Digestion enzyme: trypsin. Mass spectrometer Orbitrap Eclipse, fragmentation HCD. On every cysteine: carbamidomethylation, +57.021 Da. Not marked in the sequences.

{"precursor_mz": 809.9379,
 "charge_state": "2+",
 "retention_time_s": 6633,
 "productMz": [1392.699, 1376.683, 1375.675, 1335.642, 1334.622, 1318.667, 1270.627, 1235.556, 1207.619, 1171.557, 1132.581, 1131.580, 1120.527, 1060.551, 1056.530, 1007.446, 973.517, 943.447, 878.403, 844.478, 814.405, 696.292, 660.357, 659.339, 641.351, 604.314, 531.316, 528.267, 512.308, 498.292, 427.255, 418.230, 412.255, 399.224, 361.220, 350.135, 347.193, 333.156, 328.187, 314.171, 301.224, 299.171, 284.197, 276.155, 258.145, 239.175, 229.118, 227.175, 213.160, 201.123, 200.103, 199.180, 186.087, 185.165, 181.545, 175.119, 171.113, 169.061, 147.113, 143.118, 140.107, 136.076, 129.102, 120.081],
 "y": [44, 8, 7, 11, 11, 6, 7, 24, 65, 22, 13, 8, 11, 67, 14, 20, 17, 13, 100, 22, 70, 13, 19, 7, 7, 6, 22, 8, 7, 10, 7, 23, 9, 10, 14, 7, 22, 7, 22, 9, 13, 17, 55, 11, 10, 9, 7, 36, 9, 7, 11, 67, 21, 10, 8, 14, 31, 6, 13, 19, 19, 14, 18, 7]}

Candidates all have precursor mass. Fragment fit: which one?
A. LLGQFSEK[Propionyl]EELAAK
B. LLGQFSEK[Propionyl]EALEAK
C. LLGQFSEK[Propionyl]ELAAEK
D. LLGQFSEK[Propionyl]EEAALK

It is C, LLGQFSEK[Propionyl]ELAAEK.

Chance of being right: 0.90
Interpreted peaks: 199.180 = a2; 1060.551 = y9; 1207.619 = y10; 284.197 = b3; 1392.699 = y12; 227.175 = b2; 171.113 = internal LG; 418.230 = y4; 531.316 = y5; 347.193 = y3; 844.478 = y7; 186.087 = internal GQ; 660.357 = y6; 143.118 = internal LG-CO; 129.102 = y1-H2O; 973.517 = y8; 299.171 = internal LGQ; 147.113 = y1; 276.155 = y2; 498.292 = internal K[Propionyl]ELA; 258.145 = y2-H2O; 314.171 = internal EK[Propionyl]; 412.255 = b4; 1376.683 = y12-NH3 isotope; 333.156 = internal GQF; 120.081 = immonium F; 659.339 = y11-H2O(2+); 1375.675 = y12-NH3; 427.255 = internal K[Propionyl]EL; 604.314 = y10(2+)